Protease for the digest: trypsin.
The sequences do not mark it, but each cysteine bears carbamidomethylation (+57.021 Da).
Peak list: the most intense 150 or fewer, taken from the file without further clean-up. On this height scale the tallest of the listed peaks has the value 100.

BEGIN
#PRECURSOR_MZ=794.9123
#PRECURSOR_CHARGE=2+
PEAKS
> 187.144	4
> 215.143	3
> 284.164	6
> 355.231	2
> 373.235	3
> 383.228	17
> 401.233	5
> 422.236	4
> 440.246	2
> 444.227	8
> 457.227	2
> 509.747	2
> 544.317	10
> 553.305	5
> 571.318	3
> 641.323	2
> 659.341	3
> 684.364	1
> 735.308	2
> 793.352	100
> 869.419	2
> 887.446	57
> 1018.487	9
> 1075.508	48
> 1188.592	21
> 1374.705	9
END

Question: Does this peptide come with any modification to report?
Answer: None to report.

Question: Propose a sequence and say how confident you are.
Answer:
  TISVIGMPMDLGQAR (confident, 99%)

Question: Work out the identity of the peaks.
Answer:
- y8+, 887.45
- y8++, 444.23
- y9+, 1018.49
- y9++, 509.75
- y10+, 1075.51
- y11+, 1188.59
- y13+, 1374.71
- b2+, 215.14
- b3-H2O+, 284.16
- b4-H2O+, 383.23
- a2+, 187.14

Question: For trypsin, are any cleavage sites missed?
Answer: Zero missed sites.